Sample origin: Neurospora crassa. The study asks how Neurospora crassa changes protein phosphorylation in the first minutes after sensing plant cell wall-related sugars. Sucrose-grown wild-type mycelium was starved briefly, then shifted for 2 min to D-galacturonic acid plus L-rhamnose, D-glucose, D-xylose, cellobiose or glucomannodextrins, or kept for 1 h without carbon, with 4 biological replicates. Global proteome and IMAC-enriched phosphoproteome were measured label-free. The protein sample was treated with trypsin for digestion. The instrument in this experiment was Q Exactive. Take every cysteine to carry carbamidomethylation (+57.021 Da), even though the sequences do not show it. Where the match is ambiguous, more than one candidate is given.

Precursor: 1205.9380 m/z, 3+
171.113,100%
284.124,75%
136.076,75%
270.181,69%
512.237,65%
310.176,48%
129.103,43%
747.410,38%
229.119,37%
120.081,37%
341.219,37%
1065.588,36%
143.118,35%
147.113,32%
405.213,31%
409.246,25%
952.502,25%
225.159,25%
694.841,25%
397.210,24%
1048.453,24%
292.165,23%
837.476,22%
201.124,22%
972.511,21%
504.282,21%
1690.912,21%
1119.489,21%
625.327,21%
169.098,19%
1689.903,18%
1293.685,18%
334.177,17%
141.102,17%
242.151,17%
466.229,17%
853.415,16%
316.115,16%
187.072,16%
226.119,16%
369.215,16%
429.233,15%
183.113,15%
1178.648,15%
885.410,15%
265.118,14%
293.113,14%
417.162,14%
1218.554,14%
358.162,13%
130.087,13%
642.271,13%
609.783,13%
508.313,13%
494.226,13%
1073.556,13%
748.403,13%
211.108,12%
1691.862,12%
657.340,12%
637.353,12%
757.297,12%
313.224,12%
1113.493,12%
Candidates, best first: {"VAVAYKDPQTGEEVEYFPADLDILDSLEVVYK": 0.99}
Precursor error: +0.1 ppm | Explained intensity: 84% | Bonds covered: 19 of 31 | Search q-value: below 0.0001 | Protein match: Adenylosuccinate synthetase (NCU09789, Q7S604) | Precursor neutral mass: 3614.792 Da | Order not fixed by the main ion series: V1-A2, K6-D7, P8-Q9, G11-E13, V14-F17, P18-L21, S26-L27
Ion assignments:
mz,ion
147.113,y(1) +K
310.176,y(2) +Y
409.246,y(3) +V
508.313,y(4) +V
637.353,y(5) +E
837.476,y(7) +SL
952.502,y(8) +D
1065.588,y(9) +L
1178.648,y(10) +I
1293.685,y(11) +D
1689.903,y(15)
171.113,b(2) +VA
270.181,b(3) +V
341.219,b(4) +A
504.282,b(5) +Y
747.410,b(7) +KD
972.511,b(9) +PQ
1073.556,b(10) +T
694.841,b(13)(2+) +GEE
129.103,y(1)-H2O
130.087,y(1)-NH3
292.165,y(2)-H2O
143.118,a(2)
313.224,a(4)
141.102,internal PA-CO
169.098,internal PA
183.113,internal SL-H2O
187.072,internal GE
201.124,internal SL
211.108,internal EV-H2O
226.119,internal PQ
229.119,internal EV
242.151,internal AVA
265.118,internal EY-CO
284.124,internal PAD
293.113,internal EY
316.115,internal GEE
334.177,internal VAY
358.162,internal EEV
397.210,internal PADL
405.213,internal AVAY
417.162,internal TGEE
429.233,internal ILDS
512.237,internal PADLD
642.271,internal PQTGEE
120.081,F immonium
136.076,Y immonium
1690.912,y(15) 13C